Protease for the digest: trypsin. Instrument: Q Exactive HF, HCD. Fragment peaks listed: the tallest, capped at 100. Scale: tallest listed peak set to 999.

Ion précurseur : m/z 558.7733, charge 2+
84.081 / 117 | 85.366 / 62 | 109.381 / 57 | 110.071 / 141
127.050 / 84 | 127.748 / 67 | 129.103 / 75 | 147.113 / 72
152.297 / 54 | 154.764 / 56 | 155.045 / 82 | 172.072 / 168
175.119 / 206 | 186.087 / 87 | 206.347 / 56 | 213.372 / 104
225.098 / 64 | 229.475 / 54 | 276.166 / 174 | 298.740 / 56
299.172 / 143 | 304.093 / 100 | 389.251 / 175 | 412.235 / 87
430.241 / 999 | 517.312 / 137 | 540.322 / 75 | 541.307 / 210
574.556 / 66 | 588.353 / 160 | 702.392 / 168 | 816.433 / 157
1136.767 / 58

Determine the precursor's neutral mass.
1115.532 Da, i.e. (m/z − 1.00728) × 2.

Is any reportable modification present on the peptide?
No reportable modification.

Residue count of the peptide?
10 residues in total.

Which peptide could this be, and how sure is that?
GNENNAQLTR (0.99)

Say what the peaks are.
  175.119 y1+
  389.251 y3+
  276.166 y2+
  702.392 y6+
  172.072 b2+
  588.353 y5+
  816.433 y7+
  517.312 y4+
  155.045 b2-NH3+

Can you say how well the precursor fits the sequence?
Calc. m/z 558.7733, error +0.1 ppm.